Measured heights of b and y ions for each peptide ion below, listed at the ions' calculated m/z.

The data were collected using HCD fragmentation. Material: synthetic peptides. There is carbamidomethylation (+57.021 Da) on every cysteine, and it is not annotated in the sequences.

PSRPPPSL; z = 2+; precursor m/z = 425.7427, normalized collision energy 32
- 132.102=220 (y1)
- 185.092=100 (b2)
- 219.134=30 (y2)
- 219.627=390 (b4(2+))
- 268.153=999 (b5(2+))
- 316.187=100 (y3)
- 316.679=250 (b6(2+))
- 341.193=440 (b3)
- 360.195=190 (b7(2+))
- 413.239=150 (y4)
- 438.246=180 (b4)
- 510.292=180 (y5)
- 535.299=130 (b5)
- 666.393=90 (y6)
- 719.383=270 (b7)
- 753.425=609 (y7)

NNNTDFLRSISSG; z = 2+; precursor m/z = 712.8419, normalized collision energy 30
- 163.071=420 (y2)
- 229.093=999 (b2)
- 250.103=519 (y3)
- 343.136=240 (b3)
- 363.187=30 (y4)
- 444.184=170 (b4)
- 450.219=70 (y5)
- 488.236=60 (b8(2+))
- 531.752=140 (b9(2+))
- 559.211=50 (b5)
- 588.294=50 (b10(2+))
- 606.321=529 (y6)
- 719.405=400 (y7)
- 866.473=619 (y8)
- 975.464=140 (b8)
- 981.500=829 (y9)
- 1062.496=160 (b9)
- 1082.548=709 (y10)
- 1175.580=280 (b10)
- 1196.591=599 (y11)

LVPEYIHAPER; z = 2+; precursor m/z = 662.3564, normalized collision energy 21
- 213.160=35 (b2)
- 472.251=18 (y4)
- 556.280=999 (y9(2+))
- 609.310=18 (y5)
- 1111.553=88 (y9)

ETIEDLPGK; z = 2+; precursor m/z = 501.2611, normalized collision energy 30
- 147.113=50 (y1)
- 204.134=130 (y2)
- 231.098=90 (b2)
- 301.187=999 (y3)
- 386.216=70 (y7(2+))
- 414.271=200 (y4)
- 529.298=280 (y5)
- 658.341=549 (y6)
- 771.425=220 (y7)
- 872.472=20 (y8)

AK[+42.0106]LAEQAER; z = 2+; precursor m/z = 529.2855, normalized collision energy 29
- 175.119=40 (y1)
- 242.150=619 (b2)
- 304.162=20 (y2)
- 355.234=160 (b3)
- 375.199=40 (y3)
- 426.271=20 (b4)
- 493.767=70 (y8(2+))
- 503.257=90 (y4)
- 632.300=160 (y5)
- 703.337=609 (y6)
- 816.421=999 (y7)
- 986.527=10 (y8)

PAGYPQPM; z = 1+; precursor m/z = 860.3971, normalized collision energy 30
- 150.058=30 (y1)
- 169.097=40 (b2)
- 226.119=999 (b3)
- 247.111=739 (y2)
- 389.182=320 (b4)
- 472.222=340 (y4)
- 486.235=90 (b5)
- 614.293=220 (b6)
- 711.346=20 (b7)

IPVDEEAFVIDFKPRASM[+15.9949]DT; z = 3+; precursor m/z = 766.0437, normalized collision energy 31
- 120.066=53 (y1)
- 211.144=320 (b2)
- 235.092=27 (y2)
- 310.213=67 (b3)
- 425.239=80 (b4)
- 461.227=67 (y8(2+))
- 534.761=226 (y9(2+))
- 554.282=27 (b5)
- 648.816=93 (y11(2+))
- 683.325=53 (b6)
- 696.298=13 (y6)
- 698.350=93 (y12(2+))
- 754.362=120 (b7)
- 771.885=93 (y13(2+))
- 793.351=999 (y7)
- 807.403=133 (y14(2+))
- 871.925=147 (y15(2+))
- 901.430=147 (b8)
- 921.446=173 (y8)
- 936.446=147 (y16(2+))
- 993.959=732 (y17(2+))
- 1000.499=173 (b9)
- 1043.494=440 (y18(2+))
- 1068.514=226 (y9)
- 1092.020=200 (y19(2+))
- 1183.541=320 (y10)
- 1228.610=53 (b11)
- 1296.625=226 (y11)
- 1395.694=93 (y12)
- 1542.762=40 (y13)

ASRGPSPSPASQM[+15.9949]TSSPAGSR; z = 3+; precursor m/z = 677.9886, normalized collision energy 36
- 158.092=30 (b3(2+))
- 159.076=20 (b2)
- 175.119=100 (y1)
- 244.135=100 (y5(2+))
- 262.151=30 (y2)
- 278.646=10 (b6(2+))
- 287.651=20 (y6(2+))
- 315.178=100 (b3)
- 319.172=130 (y3)
- 327.172=70 (b7(2+))
- 370.688=70 (b8(2+))
- 372.199=40 (b4)
- 390.210=100 (y4)
- 419.214=160 (b9(2+))
- 454.733=130 (b10(2+))
- 469.252=40 (b5)
- 487.262=739 (y5)
- 498.249=70 (b11(2+))
- 556.284=410 (b6)
- 562.278=50 (b12(2+))
- 574.294=519 (y6)
- 635.796=40 (b13(2+))
- 646.799=120 (y13(2+))
- 653.337=30 (b7)
- 661.326=809 (y7)
- 740.369=999 (b8)
- 762.374=939 (y8)
- 773.352=10 (b16(2+))
- 837.421=40 (b9)
- 908.458=370 (b10)
- 909.409=360 (y9)
- 937.445=20 (y19(2+))
- 995.490=200 (b11)
- 1037.468=70 (y10)
- 1123.549=140 (b12)
- 1124.500=160 (y11)
- 1195.537=20 (y12)
- 1292.590=10 (y13)

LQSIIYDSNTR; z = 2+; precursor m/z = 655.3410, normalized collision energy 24
- 175.119=10 (y1)
- 242.150=659 (b2)
- 276.167=10 (y2)
- 329.182=230 (b3)
- 390.210=20 (y3)
- 434.712=20 (y7(2+))
- 442.266=120 (b4)
- 477.242=100 (y4)
- 534.770=10 (y9(2+))
- 555.350=40 (b5)
- 592.269=160 (y5)
- 598.799=60 (y10(2+))
- 755.332=589 (y6)
- 868.416=609 (y7)
- 981.500=180 (y8)
- 1068.532=999 (y9)